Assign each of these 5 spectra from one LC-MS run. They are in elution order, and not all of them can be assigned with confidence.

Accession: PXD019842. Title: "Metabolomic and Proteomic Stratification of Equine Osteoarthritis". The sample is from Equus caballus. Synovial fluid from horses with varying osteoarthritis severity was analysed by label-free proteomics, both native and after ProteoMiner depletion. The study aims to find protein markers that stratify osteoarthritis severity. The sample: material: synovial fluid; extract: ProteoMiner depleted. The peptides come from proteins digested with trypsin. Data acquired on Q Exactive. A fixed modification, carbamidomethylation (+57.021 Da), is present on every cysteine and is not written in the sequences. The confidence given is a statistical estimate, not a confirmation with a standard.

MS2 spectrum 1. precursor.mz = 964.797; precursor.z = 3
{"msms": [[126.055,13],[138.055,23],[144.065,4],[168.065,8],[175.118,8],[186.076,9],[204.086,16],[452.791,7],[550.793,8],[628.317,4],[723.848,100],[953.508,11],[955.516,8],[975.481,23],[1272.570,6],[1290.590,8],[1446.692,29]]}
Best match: (+42.01)-AAVSEGAVKSTCRSWCGHPSSFLLDK - weak or TVPRGSGTASCPHCQPVRTQDAGGAAPR at M+1 - very weak
More than one peptide fits the precursor and some of the fragments.
Peak identities (first sequence): 550.793 y(10)++; 1446.692 b(14); 723.848 b(14)++

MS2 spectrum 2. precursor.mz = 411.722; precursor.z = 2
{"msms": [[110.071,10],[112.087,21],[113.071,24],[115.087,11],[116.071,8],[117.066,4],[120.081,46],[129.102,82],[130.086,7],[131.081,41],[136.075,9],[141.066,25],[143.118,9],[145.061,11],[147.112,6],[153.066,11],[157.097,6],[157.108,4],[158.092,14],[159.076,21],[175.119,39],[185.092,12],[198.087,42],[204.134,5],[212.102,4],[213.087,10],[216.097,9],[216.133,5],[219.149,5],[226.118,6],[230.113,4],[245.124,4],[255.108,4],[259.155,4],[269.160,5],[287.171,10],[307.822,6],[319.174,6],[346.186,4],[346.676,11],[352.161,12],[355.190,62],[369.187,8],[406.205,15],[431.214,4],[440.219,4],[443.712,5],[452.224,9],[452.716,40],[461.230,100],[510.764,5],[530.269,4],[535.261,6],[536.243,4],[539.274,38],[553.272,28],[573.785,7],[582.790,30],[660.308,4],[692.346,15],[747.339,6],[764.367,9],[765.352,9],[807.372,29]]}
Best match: no peptide assigned

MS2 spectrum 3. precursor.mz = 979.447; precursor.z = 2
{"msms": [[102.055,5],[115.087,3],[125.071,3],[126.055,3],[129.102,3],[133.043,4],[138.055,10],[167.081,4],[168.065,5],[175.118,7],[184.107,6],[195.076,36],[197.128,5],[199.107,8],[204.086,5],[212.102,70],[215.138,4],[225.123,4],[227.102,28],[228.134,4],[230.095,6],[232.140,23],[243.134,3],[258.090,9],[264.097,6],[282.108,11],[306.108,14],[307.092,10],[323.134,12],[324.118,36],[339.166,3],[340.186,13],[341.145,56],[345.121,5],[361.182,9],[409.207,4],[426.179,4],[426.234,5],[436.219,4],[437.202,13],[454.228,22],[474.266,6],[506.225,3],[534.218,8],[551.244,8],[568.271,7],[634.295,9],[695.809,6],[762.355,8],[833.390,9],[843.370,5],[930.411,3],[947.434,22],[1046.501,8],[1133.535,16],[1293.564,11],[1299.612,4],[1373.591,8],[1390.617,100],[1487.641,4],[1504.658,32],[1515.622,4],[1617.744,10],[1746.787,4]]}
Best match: NPELNPCSVNAQCIEGR - very strong
Protein: Thrombospondin-4 (THBS4, F7E0P3)
Peak identities: 175.118 y(1) +R; 232.140 y(2) +G; 361.182 y(3) +E; 474.266 y(4) +I; 634.295 y(5) +C; 762.355 y(6) +Q; 833.390 y(7) +A; 947.434 y(8) +N; 1046.501 y(9) +V; 1133.535 y(10) +S; 1293.564 y(11) +C; 1390.617 y(12) +P; 695.809 y(12)++; 1504.658 y(13) +N; 1617.744 y(14) +L; 1746.787 y(15) +E; 212.102 b(2) +NP; 341.145 b(3) +E; 454.228 b(4) +L; 568.271 b(5) +N; 930.411 y(8)-NH3; 1373.591 y(12)-NH3; 1487.641 y(13)-NH3; 195.076 b(2)-NH3; 323.134 b(3)-H2O; 324.118 b(3)-NH3; 436.219 b(4)-H2O; 437.202 b(4)-NH3; 551.244 b(5)-NH3; 184.107 a(2); 426.234 a(4); 199.107 int. PE-CO; 215.138 int. EL-CO; 225.123 int. EL-H2O; 227.102 int. PE; 228.134 int. LN; 230.095 int. PC-CO; 243.134 int. EL; 258.090 int. PC; 340.186 int. PEL; 345.121 int. PCS; 102.055 Imm-E; 133.043 Imm-C(cam)

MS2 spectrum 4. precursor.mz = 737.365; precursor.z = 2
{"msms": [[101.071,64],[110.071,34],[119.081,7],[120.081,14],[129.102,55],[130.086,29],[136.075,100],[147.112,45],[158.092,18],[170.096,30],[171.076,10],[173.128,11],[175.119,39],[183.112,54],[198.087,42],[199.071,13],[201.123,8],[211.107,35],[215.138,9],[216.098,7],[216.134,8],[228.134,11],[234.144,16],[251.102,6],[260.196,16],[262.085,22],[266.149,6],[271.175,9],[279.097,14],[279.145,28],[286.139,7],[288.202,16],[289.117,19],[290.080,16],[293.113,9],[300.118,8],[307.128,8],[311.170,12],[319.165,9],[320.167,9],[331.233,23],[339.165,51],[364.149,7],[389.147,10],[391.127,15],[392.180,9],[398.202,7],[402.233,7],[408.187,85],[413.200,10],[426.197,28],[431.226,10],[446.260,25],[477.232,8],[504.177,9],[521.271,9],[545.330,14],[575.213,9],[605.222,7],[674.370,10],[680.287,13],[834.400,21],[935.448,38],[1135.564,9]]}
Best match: (-17.03)-QVQSLTCEVDALK - very strong
Peak identities: 147.112 y(1) +K; 260.196 y(2) +L; 331.233 y(3) +A; 446.260 y(4) +D; 545.330 y(5) +V; 674.370 y(6) +E; 834.400 y(7) +C; 935.448 y(8) +T; 1135.564 y(10) +SL; 211.107 b(2) +(-17.03)-QV; 339.165 b(3) +Q; 426.197 b(4) +S; 129.102 y(1)-H2O; 130.086 y(1)-NH3; 408.187 b(4)-H2O; 521.271 b(5)-H2O; 183.112 a(2); 311.170 a(3); 398.202 a(4); 286.139 int. VDA; 389.147 int. CEV; 391.127 int. TCE; 504.177 int. CEVD; 101.071 Imm-Q

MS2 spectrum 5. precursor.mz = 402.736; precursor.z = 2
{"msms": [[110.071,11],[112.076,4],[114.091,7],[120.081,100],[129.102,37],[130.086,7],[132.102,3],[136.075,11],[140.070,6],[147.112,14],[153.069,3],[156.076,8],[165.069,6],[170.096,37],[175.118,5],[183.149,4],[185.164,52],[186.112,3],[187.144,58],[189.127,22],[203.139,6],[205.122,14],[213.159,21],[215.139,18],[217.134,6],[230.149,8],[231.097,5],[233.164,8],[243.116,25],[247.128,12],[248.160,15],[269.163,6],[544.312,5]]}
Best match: unassigned